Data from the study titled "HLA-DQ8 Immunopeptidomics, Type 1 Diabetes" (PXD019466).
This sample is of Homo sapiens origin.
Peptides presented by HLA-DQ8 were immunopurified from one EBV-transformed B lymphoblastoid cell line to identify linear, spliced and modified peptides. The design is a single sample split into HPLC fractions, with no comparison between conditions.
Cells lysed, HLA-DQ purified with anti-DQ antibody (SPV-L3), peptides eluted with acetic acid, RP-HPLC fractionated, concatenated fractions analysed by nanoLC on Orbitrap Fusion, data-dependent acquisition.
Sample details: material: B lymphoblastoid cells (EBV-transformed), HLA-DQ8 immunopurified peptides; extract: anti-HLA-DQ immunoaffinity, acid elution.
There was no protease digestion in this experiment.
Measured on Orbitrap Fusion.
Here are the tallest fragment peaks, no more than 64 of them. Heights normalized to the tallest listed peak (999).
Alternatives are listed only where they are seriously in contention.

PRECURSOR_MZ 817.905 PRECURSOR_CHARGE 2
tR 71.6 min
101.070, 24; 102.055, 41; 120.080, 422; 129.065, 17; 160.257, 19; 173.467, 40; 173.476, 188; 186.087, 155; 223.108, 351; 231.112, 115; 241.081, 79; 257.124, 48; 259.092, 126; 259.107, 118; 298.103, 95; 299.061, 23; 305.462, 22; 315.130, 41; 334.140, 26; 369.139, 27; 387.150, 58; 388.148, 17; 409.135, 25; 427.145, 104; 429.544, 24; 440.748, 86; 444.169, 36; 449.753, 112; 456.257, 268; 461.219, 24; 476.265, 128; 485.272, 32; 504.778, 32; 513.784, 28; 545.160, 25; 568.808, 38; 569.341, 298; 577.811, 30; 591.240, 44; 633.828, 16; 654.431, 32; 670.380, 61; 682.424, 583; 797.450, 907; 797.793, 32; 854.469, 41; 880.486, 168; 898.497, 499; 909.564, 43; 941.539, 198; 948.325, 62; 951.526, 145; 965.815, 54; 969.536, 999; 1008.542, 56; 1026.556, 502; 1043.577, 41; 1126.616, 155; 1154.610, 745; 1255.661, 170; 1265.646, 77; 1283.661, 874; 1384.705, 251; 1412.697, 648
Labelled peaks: 223.11 [y2], 456.26 [b4], 569.34 [b5], 682.42 [b6], 797.45 [b7], 898.50 [b8], 449.75 [b8^2], 969.54 [b9], 485.27 [b9^2], 1026.56 [b10], 513.78 [b10^2], 1154.61 [b11], 577.81 [b11^2], 1283.66 [b12], 1412.70 [b13], 334.14 [y3-H2O], 591.24 [y5-H2O], 880.49 [b8-H2O], 440.75 [b8-H2O^2], 951.53 [b9-H2O], 476.27 [b9-H2O^2], 1008.54 [b10-H2O], 504.78 [b10-H2O^2], 568.81 [b11-H2O^2], 1265.65 [b12-H2O], 654.43 [a6], 941.54 [a9], 1126.62 [a11], 1255.66 [a12], 1384.71 [a13], 129.07 [internal AG], 186.09 [internal GQ], 241.08 [internal EE-H2O], 257.12 [internal AGQ], 259.09 [internal EE], 315.13 [internal GQE], 369.14 [internal QEE-H2O], 387.15 [internal QEE], 444.17 [internal GQEE], 101.07 [Q immonium], 102.06 [E immonium], 120.08 [F immonium]
Putative peptide: ARLDILDTAGQEEFG, 99%
Chemical formula: C70H111N19O26
Share of listed intensity explained: 89%
Bond coverage: 10 of 14
Observed mass: 1633.795 Da